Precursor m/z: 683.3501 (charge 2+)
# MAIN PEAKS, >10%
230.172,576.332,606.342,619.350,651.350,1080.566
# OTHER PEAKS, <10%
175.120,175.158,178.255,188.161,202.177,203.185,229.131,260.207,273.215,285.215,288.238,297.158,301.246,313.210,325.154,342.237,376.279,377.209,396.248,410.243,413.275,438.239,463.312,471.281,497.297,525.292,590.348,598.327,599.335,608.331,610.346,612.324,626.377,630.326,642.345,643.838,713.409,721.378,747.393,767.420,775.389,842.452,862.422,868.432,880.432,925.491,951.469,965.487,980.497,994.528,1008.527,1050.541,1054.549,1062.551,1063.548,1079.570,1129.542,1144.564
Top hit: [TMT6plex]-M[Oxidation]M[Oxidation]ESYSK[TMT6plex]
Confidence in the match: probable
Lower-ranked matches: -
Modified residues: a TMT 6/10/11-plex tag on the N-terminus, oxidation on M1, oxidation on M2 and a TMT 6/10/11-plex tag on K7
Elemental formula: C52[13C]8H98N10[15N]2O19S2
Calculated mass: 1364.6722 Da
Error: +9.9 ppm
Cleavages seen: 6 of 6
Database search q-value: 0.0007
Peak identities: {"230.172": "tag ion", "376.279": "y1", "377.209": "b1", "463.312": "y2", "626.377": "y3", "651.350": "prec-CH4SO^2+", "713.409": "y4", "842.452": "y5", "925.491": "y6-CH4SO"}

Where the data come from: The sample was obtained from Desulfitobacterium hafniense DCB-2. Conditions of this sample: strain: DCB-2; material: cells; extract: OFF-Gel peptide fraction; fraction: 07. Digestion of the proteins employed trypsin. Peptides were fragmented with HCD and the spectra were recorded on Orbitrap Fusion Lumos.